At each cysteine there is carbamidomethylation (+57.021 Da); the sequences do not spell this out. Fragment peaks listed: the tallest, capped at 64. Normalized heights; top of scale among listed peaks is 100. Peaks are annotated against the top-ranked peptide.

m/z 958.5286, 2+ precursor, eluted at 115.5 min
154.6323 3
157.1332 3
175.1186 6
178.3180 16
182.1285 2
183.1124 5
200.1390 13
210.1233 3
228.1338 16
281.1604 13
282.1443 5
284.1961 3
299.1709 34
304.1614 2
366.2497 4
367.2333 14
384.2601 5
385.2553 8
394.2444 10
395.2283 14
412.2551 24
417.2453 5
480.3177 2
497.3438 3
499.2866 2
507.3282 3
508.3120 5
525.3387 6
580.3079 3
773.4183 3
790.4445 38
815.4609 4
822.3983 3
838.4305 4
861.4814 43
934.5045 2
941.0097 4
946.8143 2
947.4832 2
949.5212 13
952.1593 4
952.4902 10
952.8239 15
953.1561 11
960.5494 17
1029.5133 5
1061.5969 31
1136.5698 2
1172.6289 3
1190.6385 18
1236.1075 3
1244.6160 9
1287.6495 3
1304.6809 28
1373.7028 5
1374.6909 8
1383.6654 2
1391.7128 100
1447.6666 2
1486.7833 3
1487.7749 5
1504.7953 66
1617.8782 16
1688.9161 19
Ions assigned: y1 = 175.1186; y2 = 304.1614; y3 = 417.2453; y4 = 580.3079; y6 = 790.4445; y7 = 861.4814; y8 = 960.5494; y9 = 1061.5969; y10 = 1190.6385; y11 = 1304.6809; y12 = 1391.7128; y13 = 1504.7953; y14 = 1617.8782; y15 = 1688.9161; b2 = 228.1338; b3 = 299.1709; b4 = 412.2551; b5 = 525.3387; y6-NH3 = 773.4183; y10-H2O = 1172.6289; y11-NH3 = 1287.6495; y12-H2O = 1373.7028; y12-NH3 = 1374.6909; y13-H2O = 1486.7833; y13-NH3 = 1487.7749; b2-H2O = 210.1233; b3-H2O = 281.1604; b3-NH3 = 282.1443; b4-H2O = 394.2444; b4-NH3 = 395.2283; b5-H2O = 507.3282; b5-NH3 = 508.3120; b8-NH3 = 838.4305; a2 = 200.1390; a4 = 384.2601; a5 = 497.3438; precursor-H2O 2+ = 949.5212; int. VAI = 284.1961
Match: QVAIISNETVAPLYLER (99%)
Theoretical neutral mass: 1915.0415 Da
Precursor mass error: +0.6 ppm
Intensity explained: 81%
Cleavages seen: 14 of 16
Neutral mass: 1915.043 Da

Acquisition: Sample conditions: organism: Homo sapiens; method: Orbitrap Fusion Lumos, trypsin digest, EThcD. Protease: trypsin. Fragmentation mode: HCD.